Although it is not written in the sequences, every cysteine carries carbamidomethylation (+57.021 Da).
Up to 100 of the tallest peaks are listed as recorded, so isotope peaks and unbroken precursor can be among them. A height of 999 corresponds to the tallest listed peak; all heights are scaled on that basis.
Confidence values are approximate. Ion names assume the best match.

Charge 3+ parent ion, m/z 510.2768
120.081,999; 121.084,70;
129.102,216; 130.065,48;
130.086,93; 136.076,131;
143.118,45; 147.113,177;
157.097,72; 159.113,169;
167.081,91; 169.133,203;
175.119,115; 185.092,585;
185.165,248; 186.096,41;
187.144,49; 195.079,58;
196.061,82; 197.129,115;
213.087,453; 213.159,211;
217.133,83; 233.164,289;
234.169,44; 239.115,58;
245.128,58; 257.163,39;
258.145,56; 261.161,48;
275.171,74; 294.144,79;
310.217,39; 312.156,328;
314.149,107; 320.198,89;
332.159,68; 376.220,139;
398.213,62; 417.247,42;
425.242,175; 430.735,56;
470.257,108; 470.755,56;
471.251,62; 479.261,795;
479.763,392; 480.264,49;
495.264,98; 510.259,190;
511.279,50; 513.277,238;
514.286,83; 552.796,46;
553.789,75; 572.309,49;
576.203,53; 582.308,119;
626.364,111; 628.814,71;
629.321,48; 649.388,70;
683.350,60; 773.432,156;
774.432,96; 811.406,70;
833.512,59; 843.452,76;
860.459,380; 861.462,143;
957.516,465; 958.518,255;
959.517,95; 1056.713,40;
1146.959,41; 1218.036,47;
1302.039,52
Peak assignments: 147.113 [y1]; 275.171 [y2]; 376.220 [y3]; 513.277 [y4]; 626.364 [y5]; 773.432 [y6]; 860.459 [y7]; 430.735 [y7^2]; 957.516 [y8]; 479.261 [y8^2]; 552.796 [y9^2]; 213.087 [b2]; 312.156 [b3]; 425.242 [b4]; 572.309 [b5]; 129.102 [y1-H2O]; 130.086 [y1-NH3]; 257.163 [y2-H2O]; 258.145 [y2-NH3]; 495.264 [y4-H2O]; 470.257 [y8-H2O^2]; 195.079 [b2-H2O]; 294.144 [b3-H2O]; 683.350 [b12-NH3^2]; 185.092 [a2]; 169.133 [int. PV-CO]; 185.165 [int. VL-CO]; 197.129 [int. PV]; 213.159 [int. VL]; 217.133 [int. FP-CO]; 233.164 [int. LF-CO]; 239.115 [int. HT]; 245.128 [int. FP]; 261.161 [int. LF]; 314.149 [int. FPS-H2O]; 332.159 [int. FPS]; 582.308 [int. PSFIH]; 120.081 [Imm-F]; 121.084 [Imm-F+i]; 186.096 [a2+i]; 234.169 [int. LF-CO+i]; 470.755 [y8-H2O^2+i]; 479.763 [y8^2+i]; 480.264 [y8^2+2i]; 774.432 [y6+i]; 861.462 [y7+i]; 958.518 [y8+i]; 959.517 [y8+2i]
Shortlist:
1. DPVLFPSFIHTQK | almost certain, 99%
Elemental formula: C73H109N17O19
Monoisotopic mass: 1527.8086 Da
Precursor error: +0.0 ppm
Bonds covered: 11 of 12
Observed mass: 1527.809 Da
Order not shown by the fragments: D1-P2

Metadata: Peptides were generated by digestion with trypsin. Which instrument? Q Exactive HF.